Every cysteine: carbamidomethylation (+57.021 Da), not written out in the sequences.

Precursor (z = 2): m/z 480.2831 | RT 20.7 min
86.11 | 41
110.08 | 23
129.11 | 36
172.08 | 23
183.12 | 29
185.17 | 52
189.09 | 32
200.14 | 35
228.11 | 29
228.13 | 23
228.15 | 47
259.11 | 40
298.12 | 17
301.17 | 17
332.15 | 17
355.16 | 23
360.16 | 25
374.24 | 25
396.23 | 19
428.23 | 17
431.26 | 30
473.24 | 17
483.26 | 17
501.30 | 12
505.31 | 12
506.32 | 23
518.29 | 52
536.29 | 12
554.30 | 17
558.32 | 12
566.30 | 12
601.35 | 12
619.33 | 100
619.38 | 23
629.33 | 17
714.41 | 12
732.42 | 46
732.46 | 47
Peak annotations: y3 (374.24) | y4 (431.26) | y5 (518.29) | y6 (619.33) | y7 (732.42) | b3 (228.13) | y6-H2O++ (301.17) | y7-H2O (714.41)
Best candidate: GAVITSGNIK
Confidence: 99%
Mods: none; Backbone bonds with an ion: 5 of 9; Measured neutral mass: 958.552 Da

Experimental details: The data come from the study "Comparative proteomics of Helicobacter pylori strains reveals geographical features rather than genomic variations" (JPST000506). Sample details: organism: Helicobacter pylori. Proteins were cut into peptides with trypsin.